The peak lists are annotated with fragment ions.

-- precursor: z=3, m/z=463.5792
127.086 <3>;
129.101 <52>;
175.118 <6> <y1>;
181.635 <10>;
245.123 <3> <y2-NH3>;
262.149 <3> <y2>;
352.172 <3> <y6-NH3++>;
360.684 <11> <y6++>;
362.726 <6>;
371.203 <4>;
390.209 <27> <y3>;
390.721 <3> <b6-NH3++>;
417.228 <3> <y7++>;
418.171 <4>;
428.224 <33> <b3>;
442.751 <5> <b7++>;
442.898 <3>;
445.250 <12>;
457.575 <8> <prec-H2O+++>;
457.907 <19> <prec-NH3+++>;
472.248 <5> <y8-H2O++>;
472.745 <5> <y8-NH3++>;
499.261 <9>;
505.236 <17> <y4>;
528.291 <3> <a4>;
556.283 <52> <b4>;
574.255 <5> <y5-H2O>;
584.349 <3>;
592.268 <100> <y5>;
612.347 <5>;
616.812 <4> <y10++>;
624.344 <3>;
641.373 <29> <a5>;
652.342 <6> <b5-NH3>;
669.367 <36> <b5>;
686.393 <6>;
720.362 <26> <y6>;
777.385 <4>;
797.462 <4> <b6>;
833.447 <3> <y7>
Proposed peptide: RVD[Carbamidomethyl]QLKSDQSR [40%]; or [Carbamidomethyl]-RVDQLKSDQSR [30%]; or anything else [30%]
The doubt is over which residue is modified.
Observed mass: 1387.716 Da

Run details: Taxonomy: Mus musculus. Sample details: material: keratinocytes; genotype: Cre-inducible TurboID-MAP3K1 transgenic. Digestion was done with trypsin. Setup: Orbitrap Eclipse, HCD.